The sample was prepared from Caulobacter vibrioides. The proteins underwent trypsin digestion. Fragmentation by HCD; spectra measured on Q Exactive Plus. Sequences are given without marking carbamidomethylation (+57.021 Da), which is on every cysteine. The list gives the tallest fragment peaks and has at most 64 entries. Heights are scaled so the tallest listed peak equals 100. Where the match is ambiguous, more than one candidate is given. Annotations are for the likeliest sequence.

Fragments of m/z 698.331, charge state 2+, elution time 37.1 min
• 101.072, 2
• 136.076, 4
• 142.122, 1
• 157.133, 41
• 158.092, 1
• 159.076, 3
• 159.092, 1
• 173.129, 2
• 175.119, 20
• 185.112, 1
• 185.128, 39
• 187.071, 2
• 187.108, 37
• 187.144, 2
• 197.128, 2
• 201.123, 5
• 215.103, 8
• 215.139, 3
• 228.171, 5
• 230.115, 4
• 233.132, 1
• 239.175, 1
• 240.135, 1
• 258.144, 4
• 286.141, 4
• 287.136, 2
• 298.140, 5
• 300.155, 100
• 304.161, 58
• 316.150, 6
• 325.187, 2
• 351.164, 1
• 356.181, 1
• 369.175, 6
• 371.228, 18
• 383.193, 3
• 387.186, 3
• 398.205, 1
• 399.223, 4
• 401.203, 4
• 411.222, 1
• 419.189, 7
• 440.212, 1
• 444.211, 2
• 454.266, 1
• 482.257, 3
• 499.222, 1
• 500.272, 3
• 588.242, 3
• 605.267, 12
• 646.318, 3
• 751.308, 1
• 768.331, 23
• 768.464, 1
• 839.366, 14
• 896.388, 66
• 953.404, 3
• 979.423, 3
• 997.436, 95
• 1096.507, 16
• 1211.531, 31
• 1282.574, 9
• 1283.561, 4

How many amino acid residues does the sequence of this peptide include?
It contains 12 residues.

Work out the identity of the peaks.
[(136.076, "Imm-Y"), (157.133, "a2"), (158.092, "y1-NH3"), (159.076, "TG internal"), (159.092, "Imm-W"), (173.129, "VT-CO internal"), (175.119, "y1"), (185.128, "b2"), (187.071, "AD internal"), (187.108, "DV-CO internal"), (201.123, "VT internal"), (215.103, "DV internal"), (230.115, "TGA internal"), (240.135, "VTG-H2O internal"), (258.144, "VTG internal"), (286.141, "ADV internal"), (287.136, "y2-NH3"), (298.140, "DVT-H2O internal"), (300.155, "b3"), (304.161, "y2"), (316.150, "DVT internal"), (371.228, "a4"), (387.186, "ADVT internal"), (399.223, "b4"), (419.189, "y3"), (482.257, "b5-H2O"), (499.222, "y8(2+)"), (500.272, "b5"), (588.242, "y4-NH3"), (605.267, "y4"), (751.308, "y5-NH3"), (768.331, "y5"), (839.366, "y6"), (896.388, "y7"), (979.423, "y8-H2O"), (997.436, "y8"), (1096.507, "y9"), (1211.531, "y10"), (1282.574, "y11")]

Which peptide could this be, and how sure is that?
LADVTGAYWDER
Chance of being right: 99%

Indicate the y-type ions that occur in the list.
y1, y2, y3, y4, y5, y6, y7, y8, y9, y10 and y11.

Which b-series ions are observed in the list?
b2, b3, b4 and b5.

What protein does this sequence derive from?
D-xylose 1-dehydrogenase (xylB, B8H1Z0), residues 100 to 111.